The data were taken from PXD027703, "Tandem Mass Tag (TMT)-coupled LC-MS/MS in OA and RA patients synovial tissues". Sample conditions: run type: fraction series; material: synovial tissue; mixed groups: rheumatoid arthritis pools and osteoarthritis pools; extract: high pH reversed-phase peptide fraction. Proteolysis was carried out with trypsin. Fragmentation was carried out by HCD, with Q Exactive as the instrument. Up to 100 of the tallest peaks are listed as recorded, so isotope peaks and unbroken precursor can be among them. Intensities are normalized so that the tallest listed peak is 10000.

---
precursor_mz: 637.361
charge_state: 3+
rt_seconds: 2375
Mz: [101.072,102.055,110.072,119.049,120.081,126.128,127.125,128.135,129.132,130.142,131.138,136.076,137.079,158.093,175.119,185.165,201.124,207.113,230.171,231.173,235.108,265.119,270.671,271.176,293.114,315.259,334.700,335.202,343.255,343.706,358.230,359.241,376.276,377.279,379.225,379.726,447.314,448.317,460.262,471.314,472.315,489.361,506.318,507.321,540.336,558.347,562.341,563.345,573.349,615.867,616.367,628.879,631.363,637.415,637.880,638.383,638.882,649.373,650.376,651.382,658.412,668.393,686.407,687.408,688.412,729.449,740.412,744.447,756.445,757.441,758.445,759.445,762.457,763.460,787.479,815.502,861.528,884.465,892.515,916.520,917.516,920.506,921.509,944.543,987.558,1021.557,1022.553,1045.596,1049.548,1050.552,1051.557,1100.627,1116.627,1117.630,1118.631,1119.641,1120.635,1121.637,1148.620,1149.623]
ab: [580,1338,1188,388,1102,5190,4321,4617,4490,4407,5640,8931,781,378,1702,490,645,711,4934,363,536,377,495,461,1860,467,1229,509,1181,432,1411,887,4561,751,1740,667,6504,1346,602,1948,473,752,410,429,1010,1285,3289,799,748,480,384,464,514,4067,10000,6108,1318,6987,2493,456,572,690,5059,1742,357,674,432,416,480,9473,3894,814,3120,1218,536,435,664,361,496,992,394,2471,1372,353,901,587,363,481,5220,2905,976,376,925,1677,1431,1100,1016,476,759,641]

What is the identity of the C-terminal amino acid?
Lysine [K].

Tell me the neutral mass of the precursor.
M = (m/z − 1.00728) × 3 = 1909.061 Da.

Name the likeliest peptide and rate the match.
(+229.16)-QISQAYEVLSDAK(+229.16), high, 99%

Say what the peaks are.
y1	376.276
y2	447.314
y3	562.341
y4	649.373
y5	762.457
y6	861.528
b1	358.230
b2	471.314
b3	558.347
b4	686.407
b5	757.441
b6	920.506
b7	1049.548
b8	1148.620
y5-H2O	744.447
b3-H2O	540.336
b4-H2O	668.393
b5-NH3	740.412
a4	658.412
a5	729.449
a6	892.515
a7	1021.557
parent-H2O+++	631.363
int(IS)	201.124
int(AY-CO)	207.113
int(AY)	235.108
int(YE-CO)	265.119
int(YE)	293.114
imm(Q)	101.072
imm(E)	102.055
imm(Y)	136.076
whole tag	230.171
reporter ion	126.128
reporter ion	127.125
reporter ion	128.135
reporter ion	129.132
reporter ion	130.142
reporter ion	131.138
imm(Y) isotope	137.079
whole tag isotope	231.173
y1 isotope	377.279
y2 isotope	448.317
b2 isotope	472.315
y3 isotope	563.345
y4 isotope	650.376
y4 2nd isotope	651.382
b4 isotope	687.408
b4 2nd isotope	688.412
b5 isotope	758.445
b5 2nd isotope	759.445
y5 isotope	763.460
b6 isotope	921.509
a7 isotope	1022.553
b7 isotope	1050.552
b7 2nd isotope	1051.557
b8 isotope	1149.623

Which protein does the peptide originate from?
DnaJ homolog subfamily A member 1 (DNAJA1, P31689), residues 47 to 59.

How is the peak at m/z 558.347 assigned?
m/z 558.347 corresponds to b3, i.e. the first 3 residues (QIS), charge 1+.